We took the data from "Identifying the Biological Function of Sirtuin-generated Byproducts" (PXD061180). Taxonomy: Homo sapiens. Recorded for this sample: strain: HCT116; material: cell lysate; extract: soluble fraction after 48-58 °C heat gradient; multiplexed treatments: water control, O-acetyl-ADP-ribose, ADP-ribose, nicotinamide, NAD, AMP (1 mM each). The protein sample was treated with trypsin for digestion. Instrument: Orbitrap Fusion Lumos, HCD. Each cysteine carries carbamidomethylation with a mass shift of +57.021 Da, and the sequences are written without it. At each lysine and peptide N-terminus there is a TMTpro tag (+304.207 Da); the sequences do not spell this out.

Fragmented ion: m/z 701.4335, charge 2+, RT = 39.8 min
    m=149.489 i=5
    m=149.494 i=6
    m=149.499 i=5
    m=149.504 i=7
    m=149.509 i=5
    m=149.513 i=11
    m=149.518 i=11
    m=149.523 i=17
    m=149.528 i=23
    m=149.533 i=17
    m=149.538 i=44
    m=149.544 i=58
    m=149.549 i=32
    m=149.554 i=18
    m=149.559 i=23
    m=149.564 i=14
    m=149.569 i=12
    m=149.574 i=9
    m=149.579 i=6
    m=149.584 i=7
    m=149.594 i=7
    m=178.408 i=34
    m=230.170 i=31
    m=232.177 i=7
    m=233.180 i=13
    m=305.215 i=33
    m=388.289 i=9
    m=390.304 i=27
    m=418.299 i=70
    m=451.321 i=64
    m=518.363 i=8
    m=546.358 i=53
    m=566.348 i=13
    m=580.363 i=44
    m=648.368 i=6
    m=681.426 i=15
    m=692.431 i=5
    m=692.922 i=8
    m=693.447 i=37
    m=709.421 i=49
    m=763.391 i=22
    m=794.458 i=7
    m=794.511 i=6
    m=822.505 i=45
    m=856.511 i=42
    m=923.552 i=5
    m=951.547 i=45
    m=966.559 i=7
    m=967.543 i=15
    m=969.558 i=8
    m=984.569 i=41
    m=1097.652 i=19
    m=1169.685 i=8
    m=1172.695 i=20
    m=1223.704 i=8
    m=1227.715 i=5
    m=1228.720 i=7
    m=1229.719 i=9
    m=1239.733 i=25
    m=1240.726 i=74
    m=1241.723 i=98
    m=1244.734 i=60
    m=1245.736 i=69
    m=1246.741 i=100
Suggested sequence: LAGYLEK
How sure: 90%
Other contenders: n/a
Modifications: only the fixed ones
Molecular formula: C53[13C]14H110N10[15N]4O17
Theoretical neutral mass: 1400.8524 Da
Precursor mass error: +0.0 ppm
Explained intensity: 38%
Backbone bonds with an ion: 5 of 6
Protein match: Keratin, type I cuticular Ha5 (KRT35, Q92764)
Neutral mass: 1400.852 Da
Peak identities:
  451.321 y1
  580.363 y2
  693.447 y3
  856.511 y4
  984.569 y6
  418.299 b1
  546.358 b3
  709.421 b4
  822.505 b5
  951.547 b6
  966.559 y6-H2O
  967.543 y6-NH3
  390.304 a1
  518.363 a3
  681.426 a4
  794.511 a5
  923.552 a6
  692.431 p-H2O 2+
  692.922 p-NH3 2+
  305.215 cleaved tag